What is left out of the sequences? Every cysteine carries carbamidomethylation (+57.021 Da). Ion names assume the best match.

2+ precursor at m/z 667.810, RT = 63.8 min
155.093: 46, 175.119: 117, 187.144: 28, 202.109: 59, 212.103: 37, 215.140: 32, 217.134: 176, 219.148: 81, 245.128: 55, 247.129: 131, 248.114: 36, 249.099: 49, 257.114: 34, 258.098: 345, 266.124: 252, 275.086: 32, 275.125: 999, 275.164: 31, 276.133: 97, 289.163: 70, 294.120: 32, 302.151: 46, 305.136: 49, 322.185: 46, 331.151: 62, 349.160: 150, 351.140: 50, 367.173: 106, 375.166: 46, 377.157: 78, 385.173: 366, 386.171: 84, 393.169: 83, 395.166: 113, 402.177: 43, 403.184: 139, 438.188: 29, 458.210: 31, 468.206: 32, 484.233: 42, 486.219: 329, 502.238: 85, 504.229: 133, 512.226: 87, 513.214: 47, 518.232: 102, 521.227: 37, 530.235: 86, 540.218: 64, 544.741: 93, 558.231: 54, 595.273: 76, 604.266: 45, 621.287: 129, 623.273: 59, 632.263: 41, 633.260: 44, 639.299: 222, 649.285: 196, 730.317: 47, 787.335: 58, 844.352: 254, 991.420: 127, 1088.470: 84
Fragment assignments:
| m/z | ion |
|---|---|
| 175.119 | y1 |
| 219.148 | a2 |
| 289.163 | y3 |
| 386.171 | y4-18 |
| 518.232 | y6 |
| 544.741 | y12(2+) |
| 633.260 | y7 |
| 730.317 | y8 |
| 787.335 | y9 |
| 844.352 | y10 |
| 991.420 | y11 |
| 1088.470 | y12 |
Proposed peptide: FVPFGGPDGGDGGR (99%)
Molecular formula: C59H83N17O19 | Share of listed intensity explained: 17% | Cleavages seen: 9 of 13 | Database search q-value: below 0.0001 | Protein: GTPase Obg (obg, Q1LIQ0) | Location: 28-41 | Species: Cupriavidus metallidurans

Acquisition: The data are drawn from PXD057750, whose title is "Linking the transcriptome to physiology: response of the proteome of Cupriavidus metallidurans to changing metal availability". Sample origin: Cupriavidus metallidurans CH34. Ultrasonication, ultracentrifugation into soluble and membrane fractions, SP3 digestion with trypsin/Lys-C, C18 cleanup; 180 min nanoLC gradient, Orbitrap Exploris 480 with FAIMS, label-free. Conditions of this sample: medium: Tris-buffered mineral salt medium with sodium gluconate. Cleaved with trypsin. Instrument = Orbitrap Exploris 480; fragmentation = HCD.